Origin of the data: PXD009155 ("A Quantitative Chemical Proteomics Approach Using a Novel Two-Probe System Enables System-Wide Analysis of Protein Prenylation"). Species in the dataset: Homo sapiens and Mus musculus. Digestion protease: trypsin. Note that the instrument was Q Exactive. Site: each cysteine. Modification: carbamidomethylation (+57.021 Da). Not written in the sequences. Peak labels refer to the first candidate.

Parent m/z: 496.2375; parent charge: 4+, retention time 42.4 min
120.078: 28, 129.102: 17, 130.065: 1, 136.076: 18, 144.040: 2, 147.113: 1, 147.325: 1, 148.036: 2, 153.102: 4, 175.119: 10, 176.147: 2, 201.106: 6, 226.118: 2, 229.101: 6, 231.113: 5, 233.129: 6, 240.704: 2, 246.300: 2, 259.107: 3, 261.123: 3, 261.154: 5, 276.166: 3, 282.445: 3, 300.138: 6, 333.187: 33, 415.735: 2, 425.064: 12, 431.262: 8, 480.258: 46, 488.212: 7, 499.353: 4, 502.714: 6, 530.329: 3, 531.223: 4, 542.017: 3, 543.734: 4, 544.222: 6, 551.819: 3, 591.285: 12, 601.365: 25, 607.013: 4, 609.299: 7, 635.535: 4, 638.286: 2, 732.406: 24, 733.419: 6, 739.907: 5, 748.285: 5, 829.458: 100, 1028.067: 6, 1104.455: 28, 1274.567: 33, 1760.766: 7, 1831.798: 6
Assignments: 480.258: y_4, 1274.567: b_11, 333.187: y_3, 1104.455: b_9, 120.078: imm(F), 591.285: y_5-18, 175.119: y_1, 609.299: y_5, 544.222: b_9-17^2, 543.734: b_9-18^2, 276.166: b_2
ID: KFM(+15.99)ADCPHTIGVEFGTR (fairly high)
Chemical formula: C86H132N24O26S2 | Theoretical neutral mass: 1980.9186 Da | Mass error: +1.2 ppm | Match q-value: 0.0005 | Order not fixed by the main ion series: K1-F2, M3-T9, I10-G11, G15-T16
Another precursor seems to contribute: YPMAVGLNK (2+, m/z 496.77): 147.113: y_1, 261.123: b_2, 261.154: y_2, 431.262: y_4, 530.329: y_5, 601.365: y_6, 732.406: y_7, 829.458: y_8